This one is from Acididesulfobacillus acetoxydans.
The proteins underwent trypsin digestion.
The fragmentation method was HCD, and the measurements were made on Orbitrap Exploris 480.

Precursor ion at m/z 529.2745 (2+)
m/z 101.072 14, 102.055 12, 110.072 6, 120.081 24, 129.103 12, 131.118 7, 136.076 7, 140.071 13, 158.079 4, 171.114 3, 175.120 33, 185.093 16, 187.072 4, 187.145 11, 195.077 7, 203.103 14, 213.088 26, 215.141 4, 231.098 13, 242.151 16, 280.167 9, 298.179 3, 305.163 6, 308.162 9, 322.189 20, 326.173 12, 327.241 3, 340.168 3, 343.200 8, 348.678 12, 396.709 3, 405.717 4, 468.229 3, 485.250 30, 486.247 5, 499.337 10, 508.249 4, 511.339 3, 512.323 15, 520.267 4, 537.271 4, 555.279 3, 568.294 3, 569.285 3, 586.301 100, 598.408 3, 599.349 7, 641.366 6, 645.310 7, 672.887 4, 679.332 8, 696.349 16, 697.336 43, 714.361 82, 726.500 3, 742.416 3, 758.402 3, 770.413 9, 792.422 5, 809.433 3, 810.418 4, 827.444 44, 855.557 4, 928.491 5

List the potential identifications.
ETLQTYFR
Match confidence: very high, 99%

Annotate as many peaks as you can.
imm. Q 101.072, a1 102.055, imm. F 120.081, imm. Y 136.076, y1 175.120, TL-CO internal 187.145, a2 203.103, b2-H2O 213.088, TL internal 215.141, b2 231.098, LQ internal 242.151, y2-NH3 305.163, y2 322.189, b3-H2O 326.173, TLQ internal 343.200, y5-H2O²⁺ 348.678, y6-NH3²⁺ 405.717, y3-NH3 468.229, y3 485.250, parent-H2O²⁺ 520.267, b5-H2O 555.279, y4-H2O 568.294, y4 586.301, y5-H2O 696.349, y5-NH3 697.336, y5 714.361, y6-H2O 809.433, y6-NH3 810.418, y6 827.444, y7 928.491
Probably co-isolated: LRLEEEFGGEVEKVPVKR/4 at m/z 529.30, with y4 499.337, b4 512.323, y5 598.408, b5 641.366, y6 726.500